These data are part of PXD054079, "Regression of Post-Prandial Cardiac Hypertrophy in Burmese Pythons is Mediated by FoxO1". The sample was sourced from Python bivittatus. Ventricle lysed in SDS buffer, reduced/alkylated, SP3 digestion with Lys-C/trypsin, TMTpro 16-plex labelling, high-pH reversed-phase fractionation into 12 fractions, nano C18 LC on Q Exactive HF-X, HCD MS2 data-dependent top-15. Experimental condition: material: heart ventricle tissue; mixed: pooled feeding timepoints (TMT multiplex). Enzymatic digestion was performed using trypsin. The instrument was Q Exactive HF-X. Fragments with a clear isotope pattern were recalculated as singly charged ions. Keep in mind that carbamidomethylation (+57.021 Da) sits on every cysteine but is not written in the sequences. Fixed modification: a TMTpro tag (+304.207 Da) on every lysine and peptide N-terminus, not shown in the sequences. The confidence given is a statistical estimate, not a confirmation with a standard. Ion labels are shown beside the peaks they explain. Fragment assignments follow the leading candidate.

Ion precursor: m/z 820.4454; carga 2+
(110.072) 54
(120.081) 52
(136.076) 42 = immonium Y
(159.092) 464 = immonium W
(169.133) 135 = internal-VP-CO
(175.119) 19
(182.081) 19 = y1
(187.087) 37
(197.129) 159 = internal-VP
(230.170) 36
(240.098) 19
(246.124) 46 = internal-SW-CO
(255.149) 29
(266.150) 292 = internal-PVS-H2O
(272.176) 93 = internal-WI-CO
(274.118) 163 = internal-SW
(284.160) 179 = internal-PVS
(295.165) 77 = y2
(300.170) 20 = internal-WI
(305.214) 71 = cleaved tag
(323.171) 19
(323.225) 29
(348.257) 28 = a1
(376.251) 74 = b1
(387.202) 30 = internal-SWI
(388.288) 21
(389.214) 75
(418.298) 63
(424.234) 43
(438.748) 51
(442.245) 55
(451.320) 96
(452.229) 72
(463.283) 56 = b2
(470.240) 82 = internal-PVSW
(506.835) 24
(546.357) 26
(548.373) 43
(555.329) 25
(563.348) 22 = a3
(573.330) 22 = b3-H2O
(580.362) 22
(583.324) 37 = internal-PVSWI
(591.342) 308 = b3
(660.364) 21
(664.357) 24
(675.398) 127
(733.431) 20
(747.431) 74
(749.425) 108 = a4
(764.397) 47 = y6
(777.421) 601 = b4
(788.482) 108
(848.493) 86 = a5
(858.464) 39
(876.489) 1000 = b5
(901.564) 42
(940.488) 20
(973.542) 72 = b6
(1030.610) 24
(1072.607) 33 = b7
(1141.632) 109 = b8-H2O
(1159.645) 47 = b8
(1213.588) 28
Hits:
1. ASQWVPVSWIY	0.99
Formula: C74[13C]7H115N15[15N]2O19 | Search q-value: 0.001 | Precursor neutral mass: 1638.876 Da | Order taken from the database: none